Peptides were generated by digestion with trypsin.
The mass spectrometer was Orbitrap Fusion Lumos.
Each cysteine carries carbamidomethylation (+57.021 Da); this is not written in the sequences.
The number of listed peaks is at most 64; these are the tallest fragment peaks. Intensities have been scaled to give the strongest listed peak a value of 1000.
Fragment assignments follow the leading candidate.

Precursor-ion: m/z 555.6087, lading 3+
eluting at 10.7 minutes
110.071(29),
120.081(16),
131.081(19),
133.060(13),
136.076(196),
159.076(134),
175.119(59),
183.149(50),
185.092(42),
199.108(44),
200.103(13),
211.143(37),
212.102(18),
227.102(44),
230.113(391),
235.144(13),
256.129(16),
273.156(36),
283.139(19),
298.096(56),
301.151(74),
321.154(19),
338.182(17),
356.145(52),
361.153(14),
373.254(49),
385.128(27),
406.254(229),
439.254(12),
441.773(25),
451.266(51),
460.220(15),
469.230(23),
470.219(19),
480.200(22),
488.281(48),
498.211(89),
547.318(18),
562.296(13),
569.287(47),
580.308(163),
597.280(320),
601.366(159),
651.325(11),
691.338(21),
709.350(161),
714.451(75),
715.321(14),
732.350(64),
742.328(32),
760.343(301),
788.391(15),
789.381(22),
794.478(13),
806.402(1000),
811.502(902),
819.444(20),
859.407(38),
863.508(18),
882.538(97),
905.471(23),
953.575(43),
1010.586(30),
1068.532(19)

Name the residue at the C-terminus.
R = arginine.

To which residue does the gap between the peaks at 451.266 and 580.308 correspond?
The difference is 129.042, which corresponds to glutamate (E), residue mass 129.043.

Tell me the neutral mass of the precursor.
1663.804 Da, found by subtracting 1.00728 from the m/z and multiplying the difference by 3.

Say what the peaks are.
| m/z | ion |
|---|---|
| 175.119 | y1 |
| 338.182 | y2 |
| 451.266 | y3 |
| 580.308 | y4 |
| 709.350 | y5 |
| 806.402 | y6 |
| 905.471 | y7 |
| 1068.532 | y8 |
| 298.096 | b2 |
| 385.128 | b3 |
| 498.211 | b4 |
| 597.280 | b5 |
| 760.343 | b6 |
| 859.407 | b7 |
| 321.154 | y2-NH3 |
| 562.296 | y4-H2O |
| 691.338 | y5-H2O |
| 788.391 | y6-H2O |
| 789.381 | y6-NH3 |
| 480.200 | b4-H2O |
| 742.328 | b6-H2O |
| 470.219 | a4 |
| 569.287 | a5 |
| 732.350 | a6 |
| 199.108 | PE-CO internal |
| 227.102 | PE internal |
| 356.145 | PEE internal |
| 361.153 | CSL internal |
| 460.220 | CSLV internal |
| 469.230 | PEEI internal |
| 110.071 | imm. H |
| 136.076 | imm. Y |

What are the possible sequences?
1. HCSLVYVPEEIYR (confidence 99%)

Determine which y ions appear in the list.
y1, y2, y3, y4, y5, y6, y7 and y8.

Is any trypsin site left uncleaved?
Missed cleavages: none.

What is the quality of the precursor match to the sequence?
Taking 555.6082 as the calculated m/z, the error equals +0.9 ppm.